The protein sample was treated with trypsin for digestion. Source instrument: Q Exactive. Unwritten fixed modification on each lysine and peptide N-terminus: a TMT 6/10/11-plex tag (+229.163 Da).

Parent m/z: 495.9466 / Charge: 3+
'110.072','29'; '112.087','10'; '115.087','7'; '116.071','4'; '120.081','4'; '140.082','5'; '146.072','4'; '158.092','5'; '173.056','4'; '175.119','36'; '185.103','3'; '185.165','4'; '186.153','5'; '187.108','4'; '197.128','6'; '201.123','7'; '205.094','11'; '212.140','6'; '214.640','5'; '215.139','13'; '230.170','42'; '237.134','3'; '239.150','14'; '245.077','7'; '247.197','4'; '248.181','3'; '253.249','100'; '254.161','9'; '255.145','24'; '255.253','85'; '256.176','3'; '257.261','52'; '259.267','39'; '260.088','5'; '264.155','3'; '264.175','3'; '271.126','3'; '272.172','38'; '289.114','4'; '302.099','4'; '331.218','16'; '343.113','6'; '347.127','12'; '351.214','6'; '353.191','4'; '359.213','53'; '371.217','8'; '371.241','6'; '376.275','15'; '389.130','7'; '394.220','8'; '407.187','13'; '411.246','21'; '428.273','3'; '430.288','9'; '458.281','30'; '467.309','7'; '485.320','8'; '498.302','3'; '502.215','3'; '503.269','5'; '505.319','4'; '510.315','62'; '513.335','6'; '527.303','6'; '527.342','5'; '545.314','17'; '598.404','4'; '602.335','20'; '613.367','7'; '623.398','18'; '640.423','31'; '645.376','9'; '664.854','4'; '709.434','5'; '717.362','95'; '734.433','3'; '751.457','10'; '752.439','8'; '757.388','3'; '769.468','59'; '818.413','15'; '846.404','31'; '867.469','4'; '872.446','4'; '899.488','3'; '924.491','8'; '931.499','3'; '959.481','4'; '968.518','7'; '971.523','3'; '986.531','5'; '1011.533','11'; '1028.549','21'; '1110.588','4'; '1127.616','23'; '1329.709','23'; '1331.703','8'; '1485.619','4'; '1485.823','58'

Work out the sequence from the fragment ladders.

Converting the precursor at m/z 495.9466 (3+) to neutral mass gives 1484.818 Da.

y series, C-terminal residue first, counted from water plus a proton (19.018):
y1 175.119: +156.101 = R
y2 272.172: +97.053 = P
y3 428.273: +156.101 = R
y4 527.342: +99.069 = V
y5 640.423: +113.081 = L/I
y6 769.468: +129.045 = E
y? 1028.549: +259.081 = a gap that fits M + Q (order open)
y? 1127.616: +99.067 = V
The last y ion falls 358.21 short of MH+, which corresponds to E with the terminal +229.16

For the b series, read from the N-terminus and start from a proton (1.007):
b1 359.213: +358.206 = E with the terminal +229.16
b2 458.281: +99.068 = V
b3 545.314: +87.033 = S
b4 602.335: +57.021 = G
b5 717.362: +115.027 = D
b6 846.404: +129.042 = E
b7 959.481: +113.077 = L/I

Result: EVSGDEIVRPR, 1484.815 Da (calculated). Caveat: nothing in these steps tells L from I.

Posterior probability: 99%
Assigned peaks: 175.119 = y1 +R, 272.172 = y2 +P, 428.273 = y3 +R, 214.640 = y3²⁺, 527.342 = y4 +V, 264.175 = y4²⁺, 640.423 = y5 +I, 769.468 = y6 +E, 1028.549 = y9 +SGD, 1127.616 = y10 +V, 359.213 = b1 +E, 458.281 = b2 +V, 545.314 = b3 +S, 602.335 = b4 +G, 717.362 = b5 +D, 846.404 = b6 +E, 959.481 = b7 +I, 158.092 = y1-NH3, 254.161 = y2-H2O, 255.145 = y2-NH3, 411.246 = y3-NH3, 510.315 = y4-NH3, 623.398 = y5-NH3, 751.457 = y6-H2O, 752.439 = y6-NH3, 867.469 = y7-NH3, 924.491 = y8-NH3, 1110.588 = y10-NH3, 527.303 = b3-H2O, 331.218 = a1, 430.288 = a2, 818.413 = a6, 931.499 = a7, 1485.823 = p, 173.056 = int(GD), 187.108 = int(VS), 245.077 = int(DE), 256.176 = int(VR), 260.088 = int(SGD), 302.099 = int(GDE), 389.130 = int(SGDE), 498.302 = int(EIVR), 112.087 = immonium R-NH3, 230.170 = intact tag